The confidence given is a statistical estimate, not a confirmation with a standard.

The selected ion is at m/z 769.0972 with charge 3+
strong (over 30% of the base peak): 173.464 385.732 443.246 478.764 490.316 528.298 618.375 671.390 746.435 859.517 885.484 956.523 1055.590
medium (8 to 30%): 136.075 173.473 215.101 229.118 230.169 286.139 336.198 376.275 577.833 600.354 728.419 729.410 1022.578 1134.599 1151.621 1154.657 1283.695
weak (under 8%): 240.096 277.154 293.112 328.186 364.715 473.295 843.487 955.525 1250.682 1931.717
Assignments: {"376.28": "y1 +K[TMT6plex]", "490.32": "y2 +N", "618.38": "y3 +Q", "746.44": "y4 +Q", "859.52": "y5 +L", "1022.58": "y6 +Y", "1151.62": "y7 +E", "1250.68": "y8 +V", "600.35": "b4", "671.39": "b5 +A", "885.48": "b7 +VD", "956.52": "b8 +A", "1055.59": "b9 +V", "1154.66": "b10 +V", "1283.70": "b11 +E", "473.30": "y2-NH3", "728.42": "y4-H2O", "729.41": "y4-NH3", "1134.60": "y7-NH3", "215.10": "int VD", "229.12": "int VE", "277.15": "int YL", "286.14": "int AVD", "293.11": "int EY", "328.19": "int VVE", "136.08": "immonium Y", "230.17": "intact tag"}
Proposed peptide: [TMT6plex]-GIQ[Deamidated]AAVDAVVEYLQQNK[TMT6plex] [0.95]
Formula: C97[13C]8H171N23[15N]2O32
Theoretical neutral mass: 2304.2731 Da
Precursor mass error: -1.4 ppm
Explained intensity: 71%
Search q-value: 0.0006
Protein's organism: Chaetomium thermophilum
Measured neutral mass: 2304.270 Da
Residues the ladder does not order: G1-A4, V6-D7

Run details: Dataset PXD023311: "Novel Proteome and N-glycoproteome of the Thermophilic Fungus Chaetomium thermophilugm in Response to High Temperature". Source species: Thermochaetoides thermophila. Experimental condition: strain: CGMCC 3.17990; material: mycelium; medium: CCM medium; time: 3 days growth; temperature: 30, 50 and 55 °C mixed in one TMT set; fraction: 13. Peptides were generated by digestion with trypsin. The instrument in this experiment was Q Exactive Plus; ions were fragmented by HCD.